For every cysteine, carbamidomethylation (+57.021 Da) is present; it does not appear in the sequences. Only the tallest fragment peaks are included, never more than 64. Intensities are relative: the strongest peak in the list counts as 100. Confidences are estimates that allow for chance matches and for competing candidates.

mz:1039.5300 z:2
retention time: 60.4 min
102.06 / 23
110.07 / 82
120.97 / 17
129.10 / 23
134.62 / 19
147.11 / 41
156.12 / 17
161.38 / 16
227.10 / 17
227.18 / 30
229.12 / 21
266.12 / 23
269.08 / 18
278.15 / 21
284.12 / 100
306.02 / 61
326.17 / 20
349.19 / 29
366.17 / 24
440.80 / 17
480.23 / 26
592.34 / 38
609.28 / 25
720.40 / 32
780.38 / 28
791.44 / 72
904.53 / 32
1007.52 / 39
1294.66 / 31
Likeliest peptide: LLVEHQAISFM(+15.99)LAEMAMK - very strong
Modifications: oxidation on M11 | Elemental formula: C92H152N22O26S3 | Monoisotopic mass: 2077.0410 Da | Intensity explained: 61% | Cleavages seen: 10 of 17 | Species: Homo sapiens | Observed mass: 2077.045 Da | Residues whose order the peaks leave open: V3-H5, S9-A13
Identified fragments: 147.11 y1+, 278.15 y2+, 349.19 y3+, 480.23 y4+, 609.28 y5+, 227.18 b2+, 592.34 b5+, 720.40 b6+, 791.44 b7+, 904.53 b8+, 129.10 y1-H2O+, 1294.66 y12-CH4SO+, 229.12 internal VE, 266.12 internal HQ, 366.17 internal VEH, 102.06 Imm-E, 110.07 Imm-H

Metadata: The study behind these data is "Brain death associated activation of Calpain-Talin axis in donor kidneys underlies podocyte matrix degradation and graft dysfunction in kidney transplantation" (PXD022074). The sample was obtained from Homo sapiens. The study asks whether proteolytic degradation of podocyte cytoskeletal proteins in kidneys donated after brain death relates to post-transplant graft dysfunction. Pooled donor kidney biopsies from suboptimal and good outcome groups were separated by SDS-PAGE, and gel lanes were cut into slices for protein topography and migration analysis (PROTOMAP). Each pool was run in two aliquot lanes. Recorded for this sample: run type: fraction series; material: kidney cortex biopsy, pooled; fraction: gel slice 15. Digestion was done with trypsin. The instrument used was Q Exactive HF.